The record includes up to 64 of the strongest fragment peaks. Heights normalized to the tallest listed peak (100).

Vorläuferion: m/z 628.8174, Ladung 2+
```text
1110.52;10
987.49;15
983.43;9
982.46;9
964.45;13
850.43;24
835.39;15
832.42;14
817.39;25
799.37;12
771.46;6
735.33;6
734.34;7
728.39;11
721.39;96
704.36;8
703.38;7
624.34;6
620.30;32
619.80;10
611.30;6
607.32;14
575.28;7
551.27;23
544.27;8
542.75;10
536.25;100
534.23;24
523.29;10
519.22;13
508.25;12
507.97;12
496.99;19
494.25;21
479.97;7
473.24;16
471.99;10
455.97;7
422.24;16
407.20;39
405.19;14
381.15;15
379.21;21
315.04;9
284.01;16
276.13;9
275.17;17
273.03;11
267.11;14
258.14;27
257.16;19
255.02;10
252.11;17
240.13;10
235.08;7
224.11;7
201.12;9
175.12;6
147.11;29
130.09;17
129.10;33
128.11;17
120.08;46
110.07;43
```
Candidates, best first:
* (+42.01)-INHEPTTFQK | 99%
Modified residues: acetylation on the N-terminus
Elemental formula: C56H85N15O18
Theoretical neutral mass: 1255.6197 Da
Species: Homo sapiens
Measured neutral mass: 1255.620 Da
Residues whose order the peaks leave open: none
Peak annotations:
```text
1110.52;10 [b9]
987.49;15 [y8]
983.43;9 [n/a]
982.46;9 [b8]
964.45;13 [b8-H2O]
850.43;24 [y7]
835.39;15 [b7]
832.42;14 [y7-H2O]
817.39;25 [b7-H2O]
799.37;12 [n/a]
771.46;6 [n/a]
735.33;6 [n/a]
734.34;7 [b6]
728.39;11 [n/a]
721.39;96 [y6]
704.36;8 [y6-NH3]
703.38;7 [y6-H2O]
624.34;6 [y5]
620.30;32 [precursor-NH3^2]
619.80;10 [n/a]
611.30;6 [n/a]
607.32;14 [n/a]
575.28;7 [int(PTTFQ)]
551.27;23 [y9^2]
544.27;8 [n/a]
542.75;10 [y9-NH3^2]
536.25;100 [b4]
534.23;24 [n/a]
523.29;10 [y4]
519.22;13 [b4-NH3]
508.25;12 [a4]
507.97;12 [n/a]
496.99;19 [n/a]
494.25;21 [y8^2]
479.97;7 [n/a]
473.24;16 [n/a]
471.99;10 [n/a]
455.97;7 [n/a]
422.24;16 [y3]
407.20;39 [b3]
405.19;14 [n/a]
381.15;15 [int(NHE)]
379.21;21 [a3]
315.04;9 [n/a]
284.01;16 [n/a]
276.13;9 [int(FQ)]
275.17;17 [y2]
273.03;11 [n/a]
267.11;14 [int(HE)]
258.14;27 [y2-NH3]
257.16;19 [y2-H2O]
255.02;10 [n/a]
252.11;17 [int(NH)]
240.13;10 [n/a]
235.08;7 [n/a]
224.11;7 [int(NH-CO)]
201.12;9 [n/a]
175.12;6 [n/a]
147.11;29 [y1]
130.09;17 [y1-NH3]
129.10;33 [y1-H2O]
128.11;17 [a1]
120.08;46 [immonium F]
110.07;43 [immonium H]
```

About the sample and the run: The sample was prepared from Homo sapiens. The proteins underwent trypsin digestion. Fragmentation type: HCD.